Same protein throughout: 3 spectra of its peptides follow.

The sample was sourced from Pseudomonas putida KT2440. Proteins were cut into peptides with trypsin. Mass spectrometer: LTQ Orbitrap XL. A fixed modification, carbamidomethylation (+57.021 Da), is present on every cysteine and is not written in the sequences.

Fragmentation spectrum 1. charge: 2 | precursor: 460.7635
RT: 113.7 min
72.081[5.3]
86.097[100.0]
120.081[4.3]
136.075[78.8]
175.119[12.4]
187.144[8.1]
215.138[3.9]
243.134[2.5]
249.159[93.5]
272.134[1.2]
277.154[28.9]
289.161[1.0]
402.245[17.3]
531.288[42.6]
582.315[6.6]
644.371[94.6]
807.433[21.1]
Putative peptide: LYIEINR (99%)
Annotation: immonium L/I = 86.097, y5 = 644.371, a2 = 249.159, immonium Y = 136.075, y4 = 531.288, b2 = 277.154, y6 = 807.433, y3 = 402.245, y1 = 175.119, internal IE-CO = 215.138, internal IE = 243.134, y2-NH3 = 272.134, y2 = 289.161

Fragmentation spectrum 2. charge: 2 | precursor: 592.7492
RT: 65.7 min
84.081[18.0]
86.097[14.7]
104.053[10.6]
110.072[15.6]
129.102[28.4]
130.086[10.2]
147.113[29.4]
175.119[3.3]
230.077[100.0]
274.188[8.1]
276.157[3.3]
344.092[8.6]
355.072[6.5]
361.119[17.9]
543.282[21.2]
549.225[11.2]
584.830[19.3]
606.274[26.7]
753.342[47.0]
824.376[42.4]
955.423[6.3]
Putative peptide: DNMAFSQDEK (99%)
Annotation: b2 = 230.077, y6 = 753.342, y7 = 824.376, y1 = 147.113, y1-H2O = 129.102, y5 = 606.274, immonium K-NH3 = 84.081, b3 = 361.119, immonium M = 104.053, y1-NH3 = 130.086, b3-NH3 = 344.092, y8 = 955.423, y2 = 276.157

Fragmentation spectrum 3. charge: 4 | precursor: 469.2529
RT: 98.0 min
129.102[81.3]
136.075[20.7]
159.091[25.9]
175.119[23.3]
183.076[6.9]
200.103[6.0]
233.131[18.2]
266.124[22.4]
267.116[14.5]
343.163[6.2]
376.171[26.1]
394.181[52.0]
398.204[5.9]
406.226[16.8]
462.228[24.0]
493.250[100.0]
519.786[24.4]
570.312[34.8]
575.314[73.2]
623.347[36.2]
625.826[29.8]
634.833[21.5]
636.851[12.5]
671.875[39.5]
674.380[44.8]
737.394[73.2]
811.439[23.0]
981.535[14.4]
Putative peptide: HQQVIETGGLHVIASER (99%)
Annotation: b4 = 493.250, y5 = 575.314, b3 = 394.181, y6 = 674.380, y11^2 = 570.312, y12-H2O^2 = 625.826, b3-H2O = 376.171, y10^2 = 519.786, y4 = 462.228, y1 = 175.119, y7 = 811.439, b2 = 266.124, y12^2 = 634.833, y7^2 = 406.226, y9 = 981.535

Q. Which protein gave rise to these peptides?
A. Protein translocase subunit SecA (secA, Q88N69).

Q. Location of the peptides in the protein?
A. DNMAFSQDEK (189-198), LYIEINR (235-241), HQQVIETGGLHVIASER (545-561).

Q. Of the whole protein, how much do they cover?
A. That is 34 of 911 residues, so 4%.